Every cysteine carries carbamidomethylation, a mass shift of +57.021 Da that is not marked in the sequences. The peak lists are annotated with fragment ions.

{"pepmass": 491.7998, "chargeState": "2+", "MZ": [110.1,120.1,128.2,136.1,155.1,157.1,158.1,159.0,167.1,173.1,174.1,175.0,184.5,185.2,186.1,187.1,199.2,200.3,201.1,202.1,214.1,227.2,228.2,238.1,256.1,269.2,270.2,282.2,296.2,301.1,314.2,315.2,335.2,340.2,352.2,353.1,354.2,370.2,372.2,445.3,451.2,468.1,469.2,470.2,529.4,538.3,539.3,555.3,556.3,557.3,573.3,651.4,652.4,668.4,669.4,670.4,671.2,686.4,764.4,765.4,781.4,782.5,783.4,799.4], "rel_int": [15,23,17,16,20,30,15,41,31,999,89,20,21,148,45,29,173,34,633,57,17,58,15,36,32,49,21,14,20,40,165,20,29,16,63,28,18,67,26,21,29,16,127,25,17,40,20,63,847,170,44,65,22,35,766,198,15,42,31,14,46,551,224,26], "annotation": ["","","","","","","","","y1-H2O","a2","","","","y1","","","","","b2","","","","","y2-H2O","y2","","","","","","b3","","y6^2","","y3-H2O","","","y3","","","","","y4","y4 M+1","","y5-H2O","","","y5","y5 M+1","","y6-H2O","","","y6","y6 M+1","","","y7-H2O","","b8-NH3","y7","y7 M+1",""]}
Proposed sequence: SLLLSVNAR(+10) (99%)
Precursor error: +0.4 ppm
Intensity explained: 80%
Species: Homo sapiens
Measured neutral mass: 981.585 Da
Order not fixed by the main ion series: S1-L2

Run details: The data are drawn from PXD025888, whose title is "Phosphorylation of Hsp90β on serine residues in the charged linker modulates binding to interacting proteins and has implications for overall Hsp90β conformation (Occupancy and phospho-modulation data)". Taxon: Homo sapiens. Spectrometer: Orbitrap Fusion. Fragment masses are of low resolution, good to about 0.5 m/z.